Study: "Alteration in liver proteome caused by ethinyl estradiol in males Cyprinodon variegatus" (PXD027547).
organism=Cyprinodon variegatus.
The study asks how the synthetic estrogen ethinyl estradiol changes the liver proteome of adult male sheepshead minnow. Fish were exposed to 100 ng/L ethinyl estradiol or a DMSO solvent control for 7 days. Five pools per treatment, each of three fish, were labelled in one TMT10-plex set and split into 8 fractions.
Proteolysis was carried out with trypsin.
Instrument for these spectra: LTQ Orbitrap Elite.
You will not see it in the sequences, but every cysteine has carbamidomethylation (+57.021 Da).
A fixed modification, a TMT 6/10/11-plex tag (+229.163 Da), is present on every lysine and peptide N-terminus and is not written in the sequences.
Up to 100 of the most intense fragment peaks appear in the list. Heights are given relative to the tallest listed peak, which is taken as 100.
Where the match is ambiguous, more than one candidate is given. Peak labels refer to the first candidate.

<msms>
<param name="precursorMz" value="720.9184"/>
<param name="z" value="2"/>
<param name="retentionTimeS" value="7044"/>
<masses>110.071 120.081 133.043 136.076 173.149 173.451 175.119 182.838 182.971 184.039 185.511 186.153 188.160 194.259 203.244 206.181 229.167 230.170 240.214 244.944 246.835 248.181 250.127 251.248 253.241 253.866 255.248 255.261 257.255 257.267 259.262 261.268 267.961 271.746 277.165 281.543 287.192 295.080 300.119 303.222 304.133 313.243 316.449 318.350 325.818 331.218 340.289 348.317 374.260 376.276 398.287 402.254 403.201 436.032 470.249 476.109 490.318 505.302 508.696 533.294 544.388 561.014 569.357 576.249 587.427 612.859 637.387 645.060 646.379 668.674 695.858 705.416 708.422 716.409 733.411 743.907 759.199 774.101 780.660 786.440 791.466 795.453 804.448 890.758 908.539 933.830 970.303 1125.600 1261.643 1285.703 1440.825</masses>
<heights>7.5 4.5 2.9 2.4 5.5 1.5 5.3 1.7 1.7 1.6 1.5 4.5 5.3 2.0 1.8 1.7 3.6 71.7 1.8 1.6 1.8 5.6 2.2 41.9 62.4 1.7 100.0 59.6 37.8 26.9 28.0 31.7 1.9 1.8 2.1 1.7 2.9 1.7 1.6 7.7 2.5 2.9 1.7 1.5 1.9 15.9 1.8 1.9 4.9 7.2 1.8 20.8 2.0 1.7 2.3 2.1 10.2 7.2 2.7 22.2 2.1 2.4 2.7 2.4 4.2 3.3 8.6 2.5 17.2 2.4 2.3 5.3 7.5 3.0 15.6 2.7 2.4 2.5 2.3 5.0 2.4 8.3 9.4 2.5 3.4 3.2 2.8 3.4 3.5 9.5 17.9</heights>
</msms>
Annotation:
imm. F: 120.081
cleaved tag: 230.170
a1: 303.222
b1: 331.218
a2: 374.260
y1: 376.276
b2: 402.254
internal AMLS: 403.201
y2: 490.318
a3: 505.302
b3: 533.294
y3: 637.387
b4: 646.379
a5: 705.416
y4: 708.422
b5: 733.411
b6-18: 786.440
y5: 795.453
b6: 804.448
y6: 908.539
precursor: 1440.825
Leading candidate: TAMLSAFNK (very strong, 99%)
PTMs: only the fixed ones; Formula: C59[13C]8H111N13[15N]2O17S; Theoretical neutral mass: 1439.8212 Da; Precursor mass error: +0.7 ppm; Cleavages seen: 8 of 8; Protein: Peroxisomal carnitine O-octanoyltransferase (A0A3Q2C7X3); Taxon: Cyprinodon variegatus; Neutral mass: 1439.822 Da; Residues whose order the peaks leave open: none